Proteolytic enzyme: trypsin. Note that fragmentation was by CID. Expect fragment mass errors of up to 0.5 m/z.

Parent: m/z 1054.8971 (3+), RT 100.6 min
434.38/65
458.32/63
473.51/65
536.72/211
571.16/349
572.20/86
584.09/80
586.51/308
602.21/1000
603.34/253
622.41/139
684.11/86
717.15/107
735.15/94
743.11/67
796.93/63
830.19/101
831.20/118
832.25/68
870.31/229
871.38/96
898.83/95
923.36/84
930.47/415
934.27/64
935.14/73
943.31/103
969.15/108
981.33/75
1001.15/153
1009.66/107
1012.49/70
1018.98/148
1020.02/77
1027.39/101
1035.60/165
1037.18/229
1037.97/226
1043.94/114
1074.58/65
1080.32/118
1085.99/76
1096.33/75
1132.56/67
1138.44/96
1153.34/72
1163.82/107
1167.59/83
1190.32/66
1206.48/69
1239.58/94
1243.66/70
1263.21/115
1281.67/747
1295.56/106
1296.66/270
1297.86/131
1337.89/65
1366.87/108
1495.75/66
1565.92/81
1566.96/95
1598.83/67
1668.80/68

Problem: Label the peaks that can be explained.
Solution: 602.21 y6; 717.15 y7; 830.19 y8; 943.31 y9; 1080.32 y10; 1295.56 y13; 684.11 y14++; 1296.66 y26++; 458.32 b2; 571.16 b3; 870.31 b6; 1001.15 b7; 536.72 b8++; 586.51 b9++; 1668.80 b14; 898.83 b15++; 1167.59 b21++; 1281.67 b23++; 584.09 y6-H2O; 1153.34 b9-H2O; 572.20 b3 isotope; 603.34 y6 isotope; 871.38 b6 isotope

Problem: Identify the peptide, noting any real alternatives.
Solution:
1. (+229.16)-DLLPSDMAVALLEAQAGTGHIIDPATSAR	near certain

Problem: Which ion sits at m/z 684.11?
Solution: The peak at m/z 684.11 is assigned to y14++, which represents the last 14 residues (AGTGHIIDPATSAR), charge 2+.

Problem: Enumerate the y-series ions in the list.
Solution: y6, y7, y8, y9, y10, y13, y14 and y26.

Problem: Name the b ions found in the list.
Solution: b2, b3, b6, b7, b8, b9, b14, b15, b21 and b23.

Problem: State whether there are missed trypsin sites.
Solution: None.